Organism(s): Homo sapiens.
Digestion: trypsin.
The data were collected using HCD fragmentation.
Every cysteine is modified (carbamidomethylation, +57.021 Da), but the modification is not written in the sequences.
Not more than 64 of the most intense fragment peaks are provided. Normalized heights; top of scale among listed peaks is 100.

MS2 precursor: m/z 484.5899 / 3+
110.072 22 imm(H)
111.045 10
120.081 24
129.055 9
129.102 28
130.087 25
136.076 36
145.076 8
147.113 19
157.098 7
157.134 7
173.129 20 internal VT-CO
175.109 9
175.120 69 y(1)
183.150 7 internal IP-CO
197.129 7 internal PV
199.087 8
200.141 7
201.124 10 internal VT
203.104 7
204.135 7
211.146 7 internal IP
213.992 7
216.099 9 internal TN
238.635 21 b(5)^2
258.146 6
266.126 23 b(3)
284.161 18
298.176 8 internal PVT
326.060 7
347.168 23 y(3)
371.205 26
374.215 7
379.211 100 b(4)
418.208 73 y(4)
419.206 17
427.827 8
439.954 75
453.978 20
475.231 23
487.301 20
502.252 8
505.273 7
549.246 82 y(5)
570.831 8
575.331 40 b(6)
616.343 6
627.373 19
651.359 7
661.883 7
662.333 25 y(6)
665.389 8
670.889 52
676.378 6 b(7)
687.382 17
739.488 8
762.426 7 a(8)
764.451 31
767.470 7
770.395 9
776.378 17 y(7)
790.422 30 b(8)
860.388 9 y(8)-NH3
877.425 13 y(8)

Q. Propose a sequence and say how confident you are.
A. HGAIPVTNLMAGDR
Probability: 0.99

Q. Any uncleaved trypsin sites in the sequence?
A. It has none.